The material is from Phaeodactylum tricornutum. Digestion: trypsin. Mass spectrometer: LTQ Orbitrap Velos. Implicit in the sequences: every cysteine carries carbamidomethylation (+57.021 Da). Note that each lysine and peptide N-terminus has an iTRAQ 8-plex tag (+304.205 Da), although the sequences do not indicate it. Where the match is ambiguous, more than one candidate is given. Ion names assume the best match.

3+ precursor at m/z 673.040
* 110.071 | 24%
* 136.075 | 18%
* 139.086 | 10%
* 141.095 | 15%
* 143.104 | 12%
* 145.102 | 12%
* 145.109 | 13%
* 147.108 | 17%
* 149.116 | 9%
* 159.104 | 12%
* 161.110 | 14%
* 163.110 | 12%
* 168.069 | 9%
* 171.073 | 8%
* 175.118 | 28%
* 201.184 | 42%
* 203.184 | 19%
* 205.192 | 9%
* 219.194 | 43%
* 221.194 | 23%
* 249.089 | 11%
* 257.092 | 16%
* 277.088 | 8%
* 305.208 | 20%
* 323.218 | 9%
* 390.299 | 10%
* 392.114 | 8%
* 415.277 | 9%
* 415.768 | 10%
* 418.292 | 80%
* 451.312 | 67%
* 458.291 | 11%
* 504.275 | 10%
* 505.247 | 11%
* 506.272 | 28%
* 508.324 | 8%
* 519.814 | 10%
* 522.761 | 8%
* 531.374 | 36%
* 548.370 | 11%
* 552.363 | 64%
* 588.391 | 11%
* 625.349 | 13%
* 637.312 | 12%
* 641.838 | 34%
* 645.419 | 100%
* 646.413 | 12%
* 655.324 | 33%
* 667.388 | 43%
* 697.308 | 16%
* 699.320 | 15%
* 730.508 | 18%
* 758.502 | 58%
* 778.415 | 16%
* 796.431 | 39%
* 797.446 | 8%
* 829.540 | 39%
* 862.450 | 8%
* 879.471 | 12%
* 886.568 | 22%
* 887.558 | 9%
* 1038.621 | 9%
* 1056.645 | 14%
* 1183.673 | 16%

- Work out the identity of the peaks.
  451.31 = y1 | 552.36 = y2 | 667.39 = y3 | 796.43 = y4 | 522.76 = y6^2+ | 418.29 = b1 | 531.37 = b2 | 588.39 = b3 | 645.42 = b4 | 758.50 = b5 | 829.54 = b6 | 886.57 = b7 | 778.42 = y4-H2O | 879.47 = y5-CH4SO | 1056.65 = b9-H2O | 390.30 = a1 | 730.51 = a5 | 249.09 = int TM[Oxidation] | 305.21 = intact tag

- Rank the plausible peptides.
  * IIGGIAGSTM[Oxidation]EDTK (high)

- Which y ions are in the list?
  y1, y2, y3, y4 and y6.